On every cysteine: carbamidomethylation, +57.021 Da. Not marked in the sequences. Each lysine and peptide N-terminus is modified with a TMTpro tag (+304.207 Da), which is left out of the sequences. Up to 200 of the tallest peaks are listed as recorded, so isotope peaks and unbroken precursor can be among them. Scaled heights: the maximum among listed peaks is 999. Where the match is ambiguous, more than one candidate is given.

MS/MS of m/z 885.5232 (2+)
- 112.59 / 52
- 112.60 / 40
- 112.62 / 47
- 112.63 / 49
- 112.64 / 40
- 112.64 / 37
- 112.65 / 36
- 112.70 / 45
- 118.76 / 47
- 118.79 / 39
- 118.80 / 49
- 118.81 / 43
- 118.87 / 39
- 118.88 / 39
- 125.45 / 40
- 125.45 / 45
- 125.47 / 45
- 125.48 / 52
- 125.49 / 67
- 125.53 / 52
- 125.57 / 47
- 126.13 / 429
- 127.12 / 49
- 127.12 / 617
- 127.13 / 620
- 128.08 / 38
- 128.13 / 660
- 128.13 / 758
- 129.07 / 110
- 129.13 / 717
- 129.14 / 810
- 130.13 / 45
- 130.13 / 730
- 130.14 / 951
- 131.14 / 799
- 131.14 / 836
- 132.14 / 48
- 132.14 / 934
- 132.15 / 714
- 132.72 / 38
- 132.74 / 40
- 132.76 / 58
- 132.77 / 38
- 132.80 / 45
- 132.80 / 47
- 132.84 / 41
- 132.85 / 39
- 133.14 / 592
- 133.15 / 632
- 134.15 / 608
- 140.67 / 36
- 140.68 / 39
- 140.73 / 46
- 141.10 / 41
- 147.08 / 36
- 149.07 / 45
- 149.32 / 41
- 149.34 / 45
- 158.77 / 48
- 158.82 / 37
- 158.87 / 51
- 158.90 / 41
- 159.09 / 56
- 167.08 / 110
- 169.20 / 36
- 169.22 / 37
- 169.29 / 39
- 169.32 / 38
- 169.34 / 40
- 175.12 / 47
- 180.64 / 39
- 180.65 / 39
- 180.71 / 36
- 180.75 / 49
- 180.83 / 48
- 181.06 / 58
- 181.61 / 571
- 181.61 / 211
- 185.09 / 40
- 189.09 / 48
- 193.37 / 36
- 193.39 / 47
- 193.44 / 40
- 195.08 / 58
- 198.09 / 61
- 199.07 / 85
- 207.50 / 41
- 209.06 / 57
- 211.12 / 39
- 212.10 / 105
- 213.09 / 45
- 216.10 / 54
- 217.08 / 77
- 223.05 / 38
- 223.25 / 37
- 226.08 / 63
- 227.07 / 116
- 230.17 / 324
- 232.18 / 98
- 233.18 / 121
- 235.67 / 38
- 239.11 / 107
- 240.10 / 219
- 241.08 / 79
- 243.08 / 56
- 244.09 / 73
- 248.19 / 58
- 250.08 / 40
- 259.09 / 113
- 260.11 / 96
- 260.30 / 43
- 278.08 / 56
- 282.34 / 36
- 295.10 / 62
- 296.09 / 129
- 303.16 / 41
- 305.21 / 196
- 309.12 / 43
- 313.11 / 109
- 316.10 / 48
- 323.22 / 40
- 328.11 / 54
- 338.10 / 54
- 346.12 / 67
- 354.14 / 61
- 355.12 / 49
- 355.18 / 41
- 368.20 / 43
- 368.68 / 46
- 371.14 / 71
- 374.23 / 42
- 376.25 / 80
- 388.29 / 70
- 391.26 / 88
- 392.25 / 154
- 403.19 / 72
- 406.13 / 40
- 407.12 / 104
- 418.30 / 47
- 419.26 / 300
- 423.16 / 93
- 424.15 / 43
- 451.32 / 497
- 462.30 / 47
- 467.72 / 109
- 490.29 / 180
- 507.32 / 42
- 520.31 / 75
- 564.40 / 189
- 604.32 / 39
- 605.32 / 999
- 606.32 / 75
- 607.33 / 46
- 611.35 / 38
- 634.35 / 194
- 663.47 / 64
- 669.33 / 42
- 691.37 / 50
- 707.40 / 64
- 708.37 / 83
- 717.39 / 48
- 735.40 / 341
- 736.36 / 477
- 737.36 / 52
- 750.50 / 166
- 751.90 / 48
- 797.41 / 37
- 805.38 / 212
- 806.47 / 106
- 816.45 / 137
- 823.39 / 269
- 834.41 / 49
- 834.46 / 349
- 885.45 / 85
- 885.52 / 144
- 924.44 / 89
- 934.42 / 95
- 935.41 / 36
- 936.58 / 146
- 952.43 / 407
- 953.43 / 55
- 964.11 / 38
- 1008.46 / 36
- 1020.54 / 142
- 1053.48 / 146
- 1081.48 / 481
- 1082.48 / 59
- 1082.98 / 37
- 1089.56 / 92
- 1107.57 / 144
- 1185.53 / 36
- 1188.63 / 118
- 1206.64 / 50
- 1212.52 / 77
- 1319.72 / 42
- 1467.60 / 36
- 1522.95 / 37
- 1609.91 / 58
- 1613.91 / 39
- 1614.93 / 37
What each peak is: tag reporter (126.13); tag reporter (127.12); tag reporter (127.12); tag reporter (127.13); tag reporter (128.13); tag reporter (128.13); tag reporter (129.13); tag reporter (129.14); tag reporter (130.13); tag reporter (130.13); tag reporter (130.14); tag reporter (131.14); tag reporter (131.14); tag reporter (132.14); tag reporter (132.14); tag reporter (132.15); tag reporter (133.14); tag reporter (133.15); tag reporter (134.15); imm(W) (159.09); whole tag (305.21); b1 (392.25); y1 (451.32); b2 (520.31); y2 (564.40); b3 (634.35); y3 (663.47); a4 (707.40); b4-H2O (717.39); b4 (735.40); y4 (750.50); a5 (806.47); b5-H2O (816.45); b5 (834.46); parent 2+ (885.52); y5 (936.58); b6 (1020.54); b7-H2O (1089.56); b7 (1107.57); b8-H2O (1188.63); b8 (1206.64); b9 (1319.72)
Top candidate: SQNTVWSVIK
Confidence: 99%
Theoretical neutral mass: 1769.0333 Da
Mass error: -0.8 ppm
Share of listed intensity explained: 54%
Bonds covered: 9 of 9
Protein's organism: Homo sapiens
Residues whose order the peaks leave open: none

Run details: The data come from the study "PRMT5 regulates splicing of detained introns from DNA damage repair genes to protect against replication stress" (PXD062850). The biological source of the sample is Homo sapiens. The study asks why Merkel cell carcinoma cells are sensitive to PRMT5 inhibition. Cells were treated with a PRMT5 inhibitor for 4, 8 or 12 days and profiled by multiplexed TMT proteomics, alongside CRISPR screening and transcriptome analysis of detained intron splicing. Sample conditions: material: Merkel cell carcinoma cells. Proteolysis was carried out with trypsin. Measured on Orbitrap Eclipse (HCD).